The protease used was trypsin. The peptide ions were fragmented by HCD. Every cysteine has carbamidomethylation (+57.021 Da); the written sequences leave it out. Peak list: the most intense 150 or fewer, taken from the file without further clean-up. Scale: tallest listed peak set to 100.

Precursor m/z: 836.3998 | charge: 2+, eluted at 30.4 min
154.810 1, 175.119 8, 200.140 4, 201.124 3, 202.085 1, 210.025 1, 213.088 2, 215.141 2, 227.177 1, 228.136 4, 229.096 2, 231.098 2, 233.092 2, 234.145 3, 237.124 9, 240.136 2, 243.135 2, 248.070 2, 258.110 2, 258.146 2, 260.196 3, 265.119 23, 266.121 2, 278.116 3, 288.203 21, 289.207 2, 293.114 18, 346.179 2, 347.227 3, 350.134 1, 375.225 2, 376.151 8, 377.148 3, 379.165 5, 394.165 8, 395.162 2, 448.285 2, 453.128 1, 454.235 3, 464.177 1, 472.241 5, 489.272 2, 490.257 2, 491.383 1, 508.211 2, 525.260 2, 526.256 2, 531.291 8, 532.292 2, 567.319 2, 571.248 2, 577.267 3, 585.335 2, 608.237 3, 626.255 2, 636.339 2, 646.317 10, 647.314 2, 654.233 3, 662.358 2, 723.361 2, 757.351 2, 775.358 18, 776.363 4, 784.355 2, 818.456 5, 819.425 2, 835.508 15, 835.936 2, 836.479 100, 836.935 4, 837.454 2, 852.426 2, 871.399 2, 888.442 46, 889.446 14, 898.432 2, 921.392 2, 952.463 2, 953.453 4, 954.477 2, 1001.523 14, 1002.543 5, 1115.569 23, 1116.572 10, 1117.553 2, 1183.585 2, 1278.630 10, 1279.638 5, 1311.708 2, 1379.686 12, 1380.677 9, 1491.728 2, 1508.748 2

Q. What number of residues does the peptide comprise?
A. 13 residues long.

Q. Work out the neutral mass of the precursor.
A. 1670.785 Da, found by subtracting 1.00728 from the m/z and multiplying the difference by 2.

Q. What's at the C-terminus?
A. The residue is arginine (R).

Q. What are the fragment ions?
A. y1 +R at 175.119, y2 +I at 288.203, y4 +QD at 531.291, y5 +D at 646.317, y6 +E at 775.358, y7 +L at 888.442, y8 +I at 1001.523, y9 +N at 1115.569, y10 +Y at 1278.630, y11 +T at 1379.686, b2 +YE at 293.114, b3 +T at 394.165, b6 +YNI at 784.355, y6-H2O at 757.351, b3-H2O at 376.151, b5-NH3 at 654.233, a2 at 265.119, internal-NI-CO at 200.140, internal-ET-H2O at 213.088, internal-LE-CO at 215.141, internal-IL at 227.177, internal-NI at 228.136, internal-ET at 231.098, internal-LE at 243.135, internal-YN at 278.116, internal-TYN at 379.165, a2 isotope at 266.121, y2 isotope at 289.207, y4 isotope at 532.292, y6 isotope at 776.363, y7 isotope at 889.446, y9 isotope at 1116.572, y10 isotope at 1279.638

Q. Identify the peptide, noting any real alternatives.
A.
- YETYNILEDQDIR (0.99)

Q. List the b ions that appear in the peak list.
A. b2, b3 and b6.